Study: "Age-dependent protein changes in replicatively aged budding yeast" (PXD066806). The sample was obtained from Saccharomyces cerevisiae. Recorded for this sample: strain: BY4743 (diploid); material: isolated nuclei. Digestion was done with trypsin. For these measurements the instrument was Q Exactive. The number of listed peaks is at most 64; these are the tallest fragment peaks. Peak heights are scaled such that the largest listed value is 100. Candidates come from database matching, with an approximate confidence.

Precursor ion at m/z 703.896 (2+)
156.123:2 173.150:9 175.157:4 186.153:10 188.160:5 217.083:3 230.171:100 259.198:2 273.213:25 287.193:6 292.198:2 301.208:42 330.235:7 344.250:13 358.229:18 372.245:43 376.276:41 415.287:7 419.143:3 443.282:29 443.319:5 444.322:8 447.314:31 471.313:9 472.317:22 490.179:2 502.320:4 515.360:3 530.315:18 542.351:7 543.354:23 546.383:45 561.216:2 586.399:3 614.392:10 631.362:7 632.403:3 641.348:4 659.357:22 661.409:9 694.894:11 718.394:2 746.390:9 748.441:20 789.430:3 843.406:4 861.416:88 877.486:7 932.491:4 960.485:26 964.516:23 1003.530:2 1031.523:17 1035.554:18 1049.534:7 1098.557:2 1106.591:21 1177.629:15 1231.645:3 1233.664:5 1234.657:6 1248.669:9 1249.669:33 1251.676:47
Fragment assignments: y1 +K[+229.1629] at 376.276, y2 +A at 447.314, y3 +V at 546.383, y4 +D at 661.409, y5 +S at 748.441, y6 +E at 877.486, y7 +S at 964.516, y8 +A at 1035.554, y9 +A at 1106.591, b1 +[+229.1629]-A at 301.208, b2 +A at 372.245, b3 +A at 443.282, b4 +S at 530.315, b5 +E at 659.357, b6 +S at 746.390, b7 +D at 861.416, b8 +V at 960.485, b9 +A at 1031.523, b5-H2O at 641.348, b7-H2O at 843.406, a1 at 273.213, a2 at 344.250, a3 at 415.287, a4 at 502.320, a5 at 631.362, a6 at 718.394, a8 at 932.491, a9 at 1003.530, p-H2O^2 at 694.894, int SE at 217.083, int SESD at 419.143, whole tag at 230.171
Proposed sequence: [+229.1629]-AAASESDVAK[+229.1629]
Confidence: very strong, 99%
Bonds covered: 9 of 9; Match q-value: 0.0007; Protein match: Large ribosomal subunit protein uL13B (RPL16B, P26785); Location: 182-191; Protein's organism: Saccharomyces cerevisiae; Neutral mass: 1405.777 Da; Residues the ladder does not order: none